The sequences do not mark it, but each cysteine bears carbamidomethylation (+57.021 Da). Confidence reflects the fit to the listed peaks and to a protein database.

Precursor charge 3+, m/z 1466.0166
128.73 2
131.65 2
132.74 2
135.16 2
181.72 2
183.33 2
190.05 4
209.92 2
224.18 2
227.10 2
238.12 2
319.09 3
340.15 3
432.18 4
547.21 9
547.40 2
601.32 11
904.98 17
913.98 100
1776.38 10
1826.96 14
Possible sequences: {"[+42.0106]-M[+15.9949]ELDLSPPHLSSSPEDLCPAPGT[+79.9663]PPGTPRPPDTPLPEEVK": "20%", "[+42.0106]-M[+15.9949]ELDLSPPHLSSS[+79.9663]PEDLCPAPGTPPGTPRPPDTPLPEEVK": "20%", "[+42.0106]-M[+15.9949]ELDLSPPHLSS[+79.9663]SPEDLCPAPGTPPGTPRPPDTPLPEEVK": "5%", "[+42.0106]-M[+15.9949]ELDLSPPHLS[+79.9663]SSPEDLCPAPGTPPGTPRPPDTPLPEEVK": "5%", "another sequence or form": "50%"}
Neutral mass: 4395.028 Da
Assignments for the leading candidate: 190.05: b1; 227.10: int(PE); 319.09: b2; 432.18: b3; 547.21: b4; 601.32: y5; 904.98: y17-H2O 2+; 913.98: y17 2+; 1776.38: y34-H3PO4 2+; 1826.96: y17

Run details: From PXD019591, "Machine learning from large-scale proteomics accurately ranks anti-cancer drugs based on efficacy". The sample was taken from Homo sapiens. Experimental condition: material: cancer cell line. Proteins were cut into peptides with trypsin. Data were collected on Q Exactive Plus.